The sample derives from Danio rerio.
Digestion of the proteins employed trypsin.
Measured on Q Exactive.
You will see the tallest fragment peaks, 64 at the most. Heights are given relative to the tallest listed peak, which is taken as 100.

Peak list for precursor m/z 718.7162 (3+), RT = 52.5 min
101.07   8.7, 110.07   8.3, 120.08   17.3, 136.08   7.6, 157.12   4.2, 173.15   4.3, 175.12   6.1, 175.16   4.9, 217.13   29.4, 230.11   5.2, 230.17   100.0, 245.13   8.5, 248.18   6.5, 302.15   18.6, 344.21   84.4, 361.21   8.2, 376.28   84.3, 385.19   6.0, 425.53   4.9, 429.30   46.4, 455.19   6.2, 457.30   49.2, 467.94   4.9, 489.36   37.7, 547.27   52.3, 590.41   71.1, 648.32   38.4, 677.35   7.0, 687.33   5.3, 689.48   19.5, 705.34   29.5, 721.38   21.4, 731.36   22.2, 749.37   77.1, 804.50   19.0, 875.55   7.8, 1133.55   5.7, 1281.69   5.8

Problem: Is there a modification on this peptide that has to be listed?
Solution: Yes, the peptide bears a TMT 6/10/11-plex tag on the N-terminus and a TMT 6/10/11-plex tag on K16.

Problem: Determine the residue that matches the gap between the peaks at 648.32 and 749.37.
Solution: Measured gap 101.05 versus residue mass 101.05: a match to threonine (T).

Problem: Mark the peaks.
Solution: 376.28 (y1); 489.36 (y2); 590.41 (y3); 689.48 (y4); 804.50 (y5); 875.55 (y6); 361.21 (b1); 547.27 (b3); 648.32 (b4); 749.37 (b5); 731.36 (b5-H2O); 1133.55 (b9-H2O); 721.38 (a5); 217.13 (int. PF-CO); 230.11 (int. TQ); 245.13 (int. PF); 302.15 (int. PFG); 101.07 (Imm-Q); 120.08 (Imm-F); 230.17 (whole tag)

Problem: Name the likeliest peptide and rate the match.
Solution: [+229.1629]-MADTTPFGTQADVTLK[+229.1629] (prob. 99%)

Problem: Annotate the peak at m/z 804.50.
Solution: The ion y5 accounts for m/z 804.50: the last 5 residues (DVTLK), charge 1+.